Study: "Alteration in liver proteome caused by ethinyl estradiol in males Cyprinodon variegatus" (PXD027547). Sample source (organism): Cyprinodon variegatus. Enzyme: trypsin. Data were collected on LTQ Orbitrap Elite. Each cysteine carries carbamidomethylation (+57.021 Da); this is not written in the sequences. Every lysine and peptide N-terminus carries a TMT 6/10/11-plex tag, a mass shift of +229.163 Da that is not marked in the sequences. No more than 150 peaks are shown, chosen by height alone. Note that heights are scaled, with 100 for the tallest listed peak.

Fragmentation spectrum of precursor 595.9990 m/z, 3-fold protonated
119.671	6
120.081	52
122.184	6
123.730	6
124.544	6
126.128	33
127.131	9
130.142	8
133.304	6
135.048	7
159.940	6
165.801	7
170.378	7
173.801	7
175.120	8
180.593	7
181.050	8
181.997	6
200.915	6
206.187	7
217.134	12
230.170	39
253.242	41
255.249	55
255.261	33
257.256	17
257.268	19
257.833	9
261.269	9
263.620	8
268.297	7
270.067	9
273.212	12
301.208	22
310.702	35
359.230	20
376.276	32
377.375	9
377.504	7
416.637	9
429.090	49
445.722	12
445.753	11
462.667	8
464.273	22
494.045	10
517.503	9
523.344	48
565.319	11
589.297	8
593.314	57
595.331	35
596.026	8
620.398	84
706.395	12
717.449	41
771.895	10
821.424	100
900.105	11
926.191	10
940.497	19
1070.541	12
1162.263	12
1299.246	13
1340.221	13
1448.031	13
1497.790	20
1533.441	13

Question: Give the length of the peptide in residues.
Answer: Peptide length = 11 residues.

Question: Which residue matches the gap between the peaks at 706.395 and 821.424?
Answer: Difference 115.029, in line with aspartate (D) (residue mass 115.027).

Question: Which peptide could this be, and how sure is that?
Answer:
#1 AYEIDFTPPFK (99%)

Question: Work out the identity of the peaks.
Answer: 120.081 imm. F; 126.128 reporter; 127.131 reporter; 130.142 reporter; 230.170 tag ion; 273.212 a1; 301.208 b1; 310.702 y3(2+); 359.230 y4(2+); 376.276 y1; 464.273 b2; 523.344 y2; 565.319 a3; 593.314 b3; 620.398 y3; 706.395 b4; 717.449 y4; 821.424 b5